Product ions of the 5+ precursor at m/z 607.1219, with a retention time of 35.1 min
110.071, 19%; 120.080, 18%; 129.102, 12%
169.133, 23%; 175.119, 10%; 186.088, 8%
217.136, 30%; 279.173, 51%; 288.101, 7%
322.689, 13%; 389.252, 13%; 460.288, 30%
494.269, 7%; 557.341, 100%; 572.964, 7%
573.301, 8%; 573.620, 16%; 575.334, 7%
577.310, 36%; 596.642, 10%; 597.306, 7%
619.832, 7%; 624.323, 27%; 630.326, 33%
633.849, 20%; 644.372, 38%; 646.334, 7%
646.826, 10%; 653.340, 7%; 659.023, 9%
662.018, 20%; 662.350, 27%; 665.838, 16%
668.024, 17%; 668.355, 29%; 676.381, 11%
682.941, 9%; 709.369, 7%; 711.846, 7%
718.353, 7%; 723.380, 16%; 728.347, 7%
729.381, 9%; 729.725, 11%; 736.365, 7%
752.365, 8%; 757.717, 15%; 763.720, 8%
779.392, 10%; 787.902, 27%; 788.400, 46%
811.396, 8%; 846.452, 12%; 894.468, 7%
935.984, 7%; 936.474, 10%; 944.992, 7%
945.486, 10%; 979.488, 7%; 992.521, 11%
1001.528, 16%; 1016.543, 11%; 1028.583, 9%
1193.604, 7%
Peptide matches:
* ARGVSLFDGLHIPESHATLPSCVSPATIR (prob. 0.99)
Mass error: +0.7 ppm; Intensity explained: 55%; Source protein: Enolase C-terminal domain-containing protein (Amuc_1816, B2UN23); Location: 80-108; Organism: Akkermansia muciniphila
Annotated peaks: 175.119 is y1; 389.252 is y3; 460.288 is y4; 557.341 is y5; 279.173 is y5 2+; 644.372 is y6; 322.689 is y6 2+; 846.452 is b8; 1016.543 is b10; 577.310 is b11 2+; 633.849 is b12 2+; 572.964 is b16 3+; 894.468 is b17 2+; 596.642 is b17 3+; 944.992 is b18 2+; 630.326 is b18 3+; 1001.528 is b19 2+; 668.024 is b19 3+; 729.381 is b21 3+; 763.720 is b22 3+; 935.984 is b18-H2O 2+; 936.474 is b18-NH3 2+; 992.521 is b19-H2O 2+; 288.101 is internal-PSC; 110.071 is imm(H); 120.080 is imm(F); 573.301 is b16 3+ iso1; 668.355 is b19 3+ iso1; 945.486 is b18 2+ iso1

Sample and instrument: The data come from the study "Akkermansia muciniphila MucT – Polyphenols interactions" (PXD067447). The material is from Akkermansia muciniphila ATCC BAA-835. Conditions of this sample: strain: MucT (ATCC BAA-835); material: cells; medium: basal medium; treatment: vehicle control; time: 21 h. The proteins were cleaved with trypsin. Acquisition details: instrument Orbitrap Exploris 480, fragmentation HCD.